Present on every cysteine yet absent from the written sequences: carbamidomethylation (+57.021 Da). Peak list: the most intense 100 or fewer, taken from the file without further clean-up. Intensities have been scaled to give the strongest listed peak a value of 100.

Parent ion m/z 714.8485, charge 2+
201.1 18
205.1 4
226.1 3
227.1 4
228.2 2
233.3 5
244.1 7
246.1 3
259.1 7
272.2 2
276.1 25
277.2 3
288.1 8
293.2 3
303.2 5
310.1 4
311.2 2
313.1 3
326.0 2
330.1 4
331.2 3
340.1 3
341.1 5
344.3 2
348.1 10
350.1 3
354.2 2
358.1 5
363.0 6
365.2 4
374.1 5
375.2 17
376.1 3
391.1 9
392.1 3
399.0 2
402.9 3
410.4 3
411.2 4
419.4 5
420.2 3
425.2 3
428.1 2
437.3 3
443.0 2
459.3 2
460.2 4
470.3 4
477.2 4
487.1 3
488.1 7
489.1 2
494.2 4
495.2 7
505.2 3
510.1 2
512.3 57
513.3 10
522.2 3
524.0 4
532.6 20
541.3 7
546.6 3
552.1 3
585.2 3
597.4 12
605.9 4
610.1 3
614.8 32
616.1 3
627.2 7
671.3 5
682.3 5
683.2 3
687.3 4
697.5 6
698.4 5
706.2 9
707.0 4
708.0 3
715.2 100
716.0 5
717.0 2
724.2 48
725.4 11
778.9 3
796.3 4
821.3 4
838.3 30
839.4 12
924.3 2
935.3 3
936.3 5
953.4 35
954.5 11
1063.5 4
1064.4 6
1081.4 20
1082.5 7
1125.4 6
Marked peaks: y2 +IR at 288.1, y3 +S at 375.2, y4 +H at 512.3, y5 +D at 627.2, y6 +P at 724.2, y7 +N at 838.3, y8 +D at 953.4, y9 +Q at 1081.4, y9²⁺ at 541.3, y10²⁺ +F at 614.8, y11²⁺ +L at 671.3, b2 +SL at 201.1, b3 +F at 348.1, y3-NH3 at 358.1, y4-H2O at 494.2, y4-NH3 at 495.2, y7-NH3 at 821.3, y8-H2O at 935.3, y8-NH3 at 936.3, y9-NH3 at 1064.4, b3-H2O at 330.1, b6-H2O at 687.3, y3+i at 376.1, y4+i at 513.3, y6+i at 725.4, y7+i at 839.4, y8+i at 954.5, y9+i at 1082.5
Top hit: SLFQDNPDHSIR
Confidence in the match: very high, 99%
Elemental formula: C61H93N19O21
Monoisotopic mass: 1427.6793 Da
Mass error: +2.2 ppm
Bonds covered: 10 of 11
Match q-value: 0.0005
Protein: Uncharacterized sugar epimerase YhfK (yhfK, O07609)
Termini: one end was not made by the enzyme
Order taken from the database: I11-R12

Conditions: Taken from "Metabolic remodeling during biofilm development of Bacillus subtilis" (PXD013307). The sample derives from Bacillus subtilis subsp. subtilis NCIB 3610 = ATCC 6051 = DSM 10. Sample conditions: strain: NCIB 3610; material: pellicle biofilm cells; time: 32 h. Enzyme: trypsin. The data were collected using HCD fragmentation. The fragment scans are low resolution (about ±0.5 m/z).